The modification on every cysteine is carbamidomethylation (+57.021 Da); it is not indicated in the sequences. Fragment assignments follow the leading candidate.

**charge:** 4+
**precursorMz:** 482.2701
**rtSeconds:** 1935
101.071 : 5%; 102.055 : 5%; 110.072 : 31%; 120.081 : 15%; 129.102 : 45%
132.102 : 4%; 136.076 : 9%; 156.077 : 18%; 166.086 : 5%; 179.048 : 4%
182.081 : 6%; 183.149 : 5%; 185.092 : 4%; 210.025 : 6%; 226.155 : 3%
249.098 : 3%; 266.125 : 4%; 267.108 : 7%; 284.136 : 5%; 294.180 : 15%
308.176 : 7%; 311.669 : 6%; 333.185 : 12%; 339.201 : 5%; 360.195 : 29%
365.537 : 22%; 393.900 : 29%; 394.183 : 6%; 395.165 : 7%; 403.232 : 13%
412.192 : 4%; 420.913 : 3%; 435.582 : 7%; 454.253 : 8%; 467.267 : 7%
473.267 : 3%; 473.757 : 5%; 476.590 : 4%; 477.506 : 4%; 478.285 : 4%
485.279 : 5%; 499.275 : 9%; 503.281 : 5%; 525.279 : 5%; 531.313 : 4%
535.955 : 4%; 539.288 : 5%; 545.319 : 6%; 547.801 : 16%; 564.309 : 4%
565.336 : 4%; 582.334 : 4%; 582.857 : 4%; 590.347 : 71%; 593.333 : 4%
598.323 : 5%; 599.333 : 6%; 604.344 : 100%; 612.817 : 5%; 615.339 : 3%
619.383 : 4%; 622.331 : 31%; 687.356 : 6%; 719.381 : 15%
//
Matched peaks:
101.071  immonium Q
102.055  immonium E
110.072  immonium H
156.077  y(1)
266.125  y(2)-H2O
267.108  y(2)-NH3
284.136  y(2)
308.176  b(5)^2
311.669  y(5)^2
333.185  b(8)^3
339.201  internal PIQ
360.195  y(6)^2
365.537  b(9)^3
394.183  y(3)-H2O
395.165  y(3)-NH3
403.232  b(10)^3
412.192  y(3)
435.582  b(11)^3
478.285  b(4)
499.275  b(8)^2
525.279  y(4)
539.288  b(9)-NH3^2
547.801  b(9)^2
598.323  b(5)-NH3
604.344  b(10)^2
622.331  y(5)
719.381  y(6)
Candidates, best first:
#1 HRALHPREPLPPIQQH (0.99)
Modifications: none; Elemental formula: C86H136N30O21; Calculated mass: 1925.0496 Da; Mass error: +0.9 ppm; Bond coverage: 10 of 15; Protein match: X-ray repair cross-complementing protein 5 (XRCC5, P13010); Protein positions: 496-511; Neutral mass: 1925.051 Da; Peptide ends: one end was not made by the enzyme; Stretches of unproven order: H1-L4, P6-E8

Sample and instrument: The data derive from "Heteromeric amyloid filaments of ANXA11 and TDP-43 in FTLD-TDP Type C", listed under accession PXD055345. This one is from Homo sapiens. Sample details: material: prefrontal cortex, sarkosyl-insoluble filament extract; clinical group: FTLD-TDP type C; extract: sarkosyl-insoluble, chymotrypsin digest; fraction: 4. Digestion was done with chymotrypsin. These are HCD spectra acquired on Q Exactive Plus.